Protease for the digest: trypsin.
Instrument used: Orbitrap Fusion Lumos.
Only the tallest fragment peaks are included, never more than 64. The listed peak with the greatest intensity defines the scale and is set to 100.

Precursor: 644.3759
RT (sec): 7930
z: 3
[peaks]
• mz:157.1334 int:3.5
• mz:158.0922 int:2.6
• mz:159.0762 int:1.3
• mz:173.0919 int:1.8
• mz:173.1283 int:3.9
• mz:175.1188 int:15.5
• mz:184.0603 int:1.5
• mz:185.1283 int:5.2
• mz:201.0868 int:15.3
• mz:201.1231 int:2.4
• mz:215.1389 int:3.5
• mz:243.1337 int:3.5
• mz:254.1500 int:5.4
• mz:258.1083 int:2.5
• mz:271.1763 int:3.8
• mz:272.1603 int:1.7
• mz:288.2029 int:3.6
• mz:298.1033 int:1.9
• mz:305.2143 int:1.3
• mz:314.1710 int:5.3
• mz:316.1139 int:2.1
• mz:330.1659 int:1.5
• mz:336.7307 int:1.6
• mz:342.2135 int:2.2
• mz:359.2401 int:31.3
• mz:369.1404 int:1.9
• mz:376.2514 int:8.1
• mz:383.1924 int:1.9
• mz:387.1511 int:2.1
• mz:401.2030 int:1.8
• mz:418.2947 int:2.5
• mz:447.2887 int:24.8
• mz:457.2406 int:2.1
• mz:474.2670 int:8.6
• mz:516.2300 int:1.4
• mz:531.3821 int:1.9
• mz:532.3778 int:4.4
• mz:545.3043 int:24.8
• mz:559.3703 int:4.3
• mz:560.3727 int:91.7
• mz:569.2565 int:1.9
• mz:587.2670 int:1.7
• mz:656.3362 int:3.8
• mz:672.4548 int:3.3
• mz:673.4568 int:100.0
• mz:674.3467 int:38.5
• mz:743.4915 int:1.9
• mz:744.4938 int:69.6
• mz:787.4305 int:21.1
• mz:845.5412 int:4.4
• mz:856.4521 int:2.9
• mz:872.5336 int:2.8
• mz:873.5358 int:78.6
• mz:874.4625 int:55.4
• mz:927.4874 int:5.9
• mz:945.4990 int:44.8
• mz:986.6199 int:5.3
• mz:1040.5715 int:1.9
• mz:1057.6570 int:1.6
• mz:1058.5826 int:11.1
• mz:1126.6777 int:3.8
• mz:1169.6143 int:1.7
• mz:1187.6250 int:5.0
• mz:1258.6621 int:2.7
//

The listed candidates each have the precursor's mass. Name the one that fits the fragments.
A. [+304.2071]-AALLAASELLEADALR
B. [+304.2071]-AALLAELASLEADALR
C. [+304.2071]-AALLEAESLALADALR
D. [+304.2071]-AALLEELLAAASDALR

Which one? B, [+304.2071]-AALLAELASLEADALR.

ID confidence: very high
Assignments:
157.1334,AL-CO internal
158.0922,y(1)-NH3
159.0762,AS internal
173.0919,AE-CO internal
173.1283,SL-CO internal
175.1188,y(1)
185.1283,AL internal
201.0868,AE internal
201.1231,SL internal
215.1389,EL-CO internal
243.1337,EL internal
254.1500,LAS-H2O internal
258.1083,ADA internal
271.1763,y(2)-NH3
272.1603,LAS internal
288.2029,y(2)
298.1033,EAD-H2O internal
305.2143,intact tag
314.1710,LAE internal
316.1139,EAD internal
330.1659,SLE internal
342.2135,y(3)-NH3
359.2401,y(3)
376.2514,b(1)
387.1511,EADA internal
401.2030,ELAS internal
447.2887,b(2)
457.2406,y(4)-NH3
474.2670,y(4)
532.3778,a(3)
545.3043,y(5)
560.3727,b(3)
656.3362,y(6)-H2O
673.4568,b(4)
674.3467,y(6)
744.4938,b(5)
787.4305,y(7)
845.5412,a(6)
856.4521,y(8)-H2O
873.5358,b(6)
874.4625,y(8)
927.4874,y(9)-H2O
945.4990,y(9)
986.6199,b(7)
1040.5715,y(10)-H2O
1057.6570,b(8)
1058.5826,y(10)
1126.6777,b(9)-H2O
1169.6143,y(11)-H2O
1187.6250,y(11)
1258.6621,y(12)